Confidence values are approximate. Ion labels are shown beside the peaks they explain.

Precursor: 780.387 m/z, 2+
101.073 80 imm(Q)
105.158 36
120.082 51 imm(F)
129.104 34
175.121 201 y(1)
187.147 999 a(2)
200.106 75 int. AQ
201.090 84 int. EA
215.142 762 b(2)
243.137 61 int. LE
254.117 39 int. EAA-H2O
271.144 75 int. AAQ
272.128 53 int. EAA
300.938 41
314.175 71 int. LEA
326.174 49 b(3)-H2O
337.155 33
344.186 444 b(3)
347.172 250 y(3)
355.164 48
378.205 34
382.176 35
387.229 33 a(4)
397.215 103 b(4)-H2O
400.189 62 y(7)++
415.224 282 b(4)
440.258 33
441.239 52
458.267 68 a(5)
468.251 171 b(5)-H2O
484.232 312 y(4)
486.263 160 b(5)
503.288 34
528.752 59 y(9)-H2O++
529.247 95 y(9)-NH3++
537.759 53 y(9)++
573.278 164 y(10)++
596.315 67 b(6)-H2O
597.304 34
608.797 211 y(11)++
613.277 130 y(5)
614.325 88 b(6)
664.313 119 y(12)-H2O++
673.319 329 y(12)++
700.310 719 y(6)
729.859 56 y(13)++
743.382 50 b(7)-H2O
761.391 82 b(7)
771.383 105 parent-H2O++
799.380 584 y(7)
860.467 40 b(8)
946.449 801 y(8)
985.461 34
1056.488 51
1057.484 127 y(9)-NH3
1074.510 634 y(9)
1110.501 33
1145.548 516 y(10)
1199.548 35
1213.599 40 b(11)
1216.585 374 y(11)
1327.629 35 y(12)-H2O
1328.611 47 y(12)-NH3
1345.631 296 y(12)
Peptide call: TLEAAQFVSEHGDR (confidence 99%)
Monoisotopic mass: 1558.7376 Da
Backbone bonds with an ion: 12 of 13
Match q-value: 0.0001
Observed mass: 1558.759 Da

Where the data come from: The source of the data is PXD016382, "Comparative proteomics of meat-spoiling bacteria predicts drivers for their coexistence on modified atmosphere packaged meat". Sample details: material: bacterial cells; medium: meat simulation medium; time: exponential growth phase. Proteolysis was carried out with trypsin. The mass spectrometer used was Q Exactive HF-X, with HCD as the fragmentation method.